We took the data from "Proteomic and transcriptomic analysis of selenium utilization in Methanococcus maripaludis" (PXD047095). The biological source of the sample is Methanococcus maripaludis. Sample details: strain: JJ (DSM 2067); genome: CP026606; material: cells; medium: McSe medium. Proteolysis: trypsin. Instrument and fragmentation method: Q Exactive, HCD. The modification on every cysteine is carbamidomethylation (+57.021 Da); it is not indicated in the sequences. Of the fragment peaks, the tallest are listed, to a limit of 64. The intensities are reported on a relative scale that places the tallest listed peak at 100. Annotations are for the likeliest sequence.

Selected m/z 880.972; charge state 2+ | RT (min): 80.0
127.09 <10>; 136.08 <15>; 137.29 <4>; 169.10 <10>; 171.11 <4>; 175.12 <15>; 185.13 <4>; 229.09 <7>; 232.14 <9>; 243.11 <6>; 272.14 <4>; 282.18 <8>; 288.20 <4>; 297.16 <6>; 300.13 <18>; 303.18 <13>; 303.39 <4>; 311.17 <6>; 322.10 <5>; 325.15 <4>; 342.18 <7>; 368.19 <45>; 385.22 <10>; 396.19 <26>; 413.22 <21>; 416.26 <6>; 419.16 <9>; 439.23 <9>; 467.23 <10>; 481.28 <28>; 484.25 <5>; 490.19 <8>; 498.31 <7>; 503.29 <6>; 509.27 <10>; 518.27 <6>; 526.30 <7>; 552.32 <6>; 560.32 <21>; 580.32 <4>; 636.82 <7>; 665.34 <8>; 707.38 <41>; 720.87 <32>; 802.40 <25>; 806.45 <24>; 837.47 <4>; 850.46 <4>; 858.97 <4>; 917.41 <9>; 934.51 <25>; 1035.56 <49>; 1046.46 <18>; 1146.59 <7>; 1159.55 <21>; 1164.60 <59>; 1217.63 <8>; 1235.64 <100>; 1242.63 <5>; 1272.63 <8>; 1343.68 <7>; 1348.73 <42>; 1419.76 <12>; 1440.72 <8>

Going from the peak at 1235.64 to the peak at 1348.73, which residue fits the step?
The spacing of 113.09 matches leucine or isoleucine (L/I), whose residue mass is 113.08.

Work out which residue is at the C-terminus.
Arginine, symbol R.

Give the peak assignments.
b2 171.11 | y1 175.12 | int. AL 185.13 | int. GGN 229.09 | y2 232.14 | int. GNA 243.11 | int. GGNA 300.13 | y3 303.18 | b4-NH3 325.15 | b4 342.18 | a5 385.22 | b5-NH3 396.19 | b5 413.22 | y4 416.26 | a6 498.31 | y5 503.29 | b6-NH3 509.27 | b6 526.30 | y6 560.32 | y7 707.38 | y8 806.45 | y9 934.51 | y10 1035.56 | y11-H2O 1146.59 | y11 1164.60 | y12-H2O 1217.63 | y12 1235.64 | y13 1348.73 | y14 1419.76

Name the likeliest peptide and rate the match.
1) LGGNALAETQVFGSIAGR	almost certain

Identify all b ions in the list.
b2, b4, b5 and b6.